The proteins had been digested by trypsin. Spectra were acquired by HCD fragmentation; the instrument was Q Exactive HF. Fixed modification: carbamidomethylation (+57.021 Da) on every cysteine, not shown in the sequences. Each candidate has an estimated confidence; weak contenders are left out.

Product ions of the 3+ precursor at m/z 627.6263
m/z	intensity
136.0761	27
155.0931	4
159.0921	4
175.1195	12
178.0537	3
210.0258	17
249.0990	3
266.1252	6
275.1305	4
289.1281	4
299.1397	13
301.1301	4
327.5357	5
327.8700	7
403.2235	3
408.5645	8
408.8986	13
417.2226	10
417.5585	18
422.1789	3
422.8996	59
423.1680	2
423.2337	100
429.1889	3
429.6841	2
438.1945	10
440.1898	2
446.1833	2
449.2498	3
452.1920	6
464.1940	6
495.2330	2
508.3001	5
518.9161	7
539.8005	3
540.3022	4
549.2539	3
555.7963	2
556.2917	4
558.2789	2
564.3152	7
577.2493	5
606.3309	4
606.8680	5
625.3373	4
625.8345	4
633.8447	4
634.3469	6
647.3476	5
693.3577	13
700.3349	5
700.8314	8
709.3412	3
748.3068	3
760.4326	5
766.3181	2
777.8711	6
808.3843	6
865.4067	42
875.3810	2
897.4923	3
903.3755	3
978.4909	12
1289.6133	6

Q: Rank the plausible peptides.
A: YYHQSSHIGDEFLER
Confidence: secure, 99%

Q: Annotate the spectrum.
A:
175.1195,y1
564.3152,y4
693.3577,y5
808.3843,y6
865.4067,y7
978.4909,y8
558.2789,y9^2+
1289.6133,y11
709.3412,y12^2+
777.8711,y13^2+
518.9161,y13^3+
464.1940,b3
766.3181,b6
903.3755,b7
452.1920,b7^2+
700.3349,y12-18^2+
700.8314,y12-17^2+
446.1833,b3-18
748.3068,b6-18
299.1397,a2
875.3810,a7
429.1889,YHQ internal
440.1898,HQSS internal
136.0761,immonium Y